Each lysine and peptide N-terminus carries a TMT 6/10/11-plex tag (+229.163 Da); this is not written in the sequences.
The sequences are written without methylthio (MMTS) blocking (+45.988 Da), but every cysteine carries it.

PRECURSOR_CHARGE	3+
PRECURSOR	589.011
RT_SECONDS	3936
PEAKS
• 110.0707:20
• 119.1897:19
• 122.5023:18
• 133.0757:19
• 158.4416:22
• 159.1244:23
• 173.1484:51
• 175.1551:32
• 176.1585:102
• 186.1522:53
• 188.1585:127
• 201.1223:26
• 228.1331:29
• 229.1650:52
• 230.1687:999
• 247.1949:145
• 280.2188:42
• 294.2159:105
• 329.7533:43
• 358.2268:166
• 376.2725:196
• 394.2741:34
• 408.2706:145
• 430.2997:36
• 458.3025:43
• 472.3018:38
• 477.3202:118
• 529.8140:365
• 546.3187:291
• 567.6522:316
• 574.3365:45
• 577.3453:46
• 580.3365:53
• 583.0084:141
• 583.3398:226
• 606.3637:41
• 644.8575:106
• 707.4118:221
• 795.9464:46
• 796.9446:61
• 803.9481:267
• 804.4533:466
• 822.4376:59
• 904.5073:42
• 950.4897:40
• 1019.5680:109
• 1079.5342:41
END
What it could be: {"KVEQDTETK": "99%"}
Chemical formula: C68[13C]12H136N15[15N]3O25; Explained intensity: 51%; Measured neutral mass: 1764.011 Da; Order not shown by the fragments: none
Matched peaks: 376.27: y1, 477.32: y2, 606.36: y3, 707.41: y4, 822.44: y5, 950.49: y6, 1079.53: y7, 294.22: b1^2, 408.27: b3^2, 472.30: b4^2, 529.81: b5^2, 580.34: b6^2, 644.86: b7^2, 583.01: precursor-H2O^3, 583.34: precursor-NH3^3, 230.17: intact tag

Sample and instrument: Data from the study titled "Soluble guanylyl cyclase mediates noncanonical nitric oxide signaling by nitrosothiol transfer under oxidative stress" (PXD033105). The study's record names Mus musculus and Rattus norvegicus. Digestion enzyme: trypsin. Note that the instrument was Q Exactive HF.